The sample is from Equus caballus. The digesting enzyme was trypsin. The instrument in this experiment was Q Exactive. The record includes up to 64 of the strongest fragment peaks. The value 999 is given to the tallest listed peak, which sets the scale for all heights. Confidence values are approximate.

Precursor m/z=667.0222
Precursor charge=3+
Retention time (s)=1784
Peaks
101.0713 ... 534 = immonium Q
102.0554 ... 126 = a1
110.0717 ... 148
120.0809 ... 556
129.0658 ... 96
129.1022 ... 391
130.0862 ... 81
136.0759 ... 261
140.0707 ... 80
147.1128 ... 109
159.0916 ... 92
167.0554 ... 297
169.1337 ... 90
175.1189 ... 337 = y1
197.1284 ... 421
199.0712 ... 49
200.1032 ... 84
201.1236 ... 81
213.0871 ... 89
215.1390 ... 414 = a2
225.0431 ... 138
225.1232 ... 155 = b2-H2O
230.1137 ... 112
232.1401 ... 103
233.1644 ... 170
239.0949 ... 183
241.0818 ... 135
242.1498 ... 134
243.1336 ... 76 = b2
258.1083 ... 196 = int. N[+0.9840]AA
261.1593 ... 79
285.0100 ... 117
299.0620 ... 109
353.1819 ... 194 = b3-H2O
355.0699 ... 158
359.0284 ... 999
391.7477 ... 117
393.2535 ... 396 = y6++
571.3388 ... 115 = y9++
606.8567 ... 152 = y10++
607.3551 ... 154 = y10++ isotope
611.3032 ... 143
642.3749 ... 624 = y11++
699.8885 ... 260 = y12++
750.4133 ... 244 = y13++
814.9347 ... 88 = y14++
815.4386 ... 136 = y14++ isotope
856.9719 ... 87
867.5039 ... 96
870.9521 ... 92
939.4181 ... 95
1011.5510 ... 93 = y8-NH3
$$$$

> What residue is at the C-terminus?
Arginine [R].

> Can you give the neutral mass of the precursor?
Subtract 1.00728 from the m/z and multiply the result by 3: 1998.045 Da.

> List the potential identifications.
ELQETN[+0.9840]AALQDVRELLR
Confidence: very high, 99%
Competing matches: nothing close

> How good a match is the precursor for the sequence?
Calculated m/z 667.0200 implies an error of +3.3 ppm.

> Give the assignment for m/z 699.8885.
The m/z 699.8885 peak is y12++, meaning the last 12 residues (NAALQDVRELLR), charge 2+.

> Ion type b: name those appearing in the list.
b2.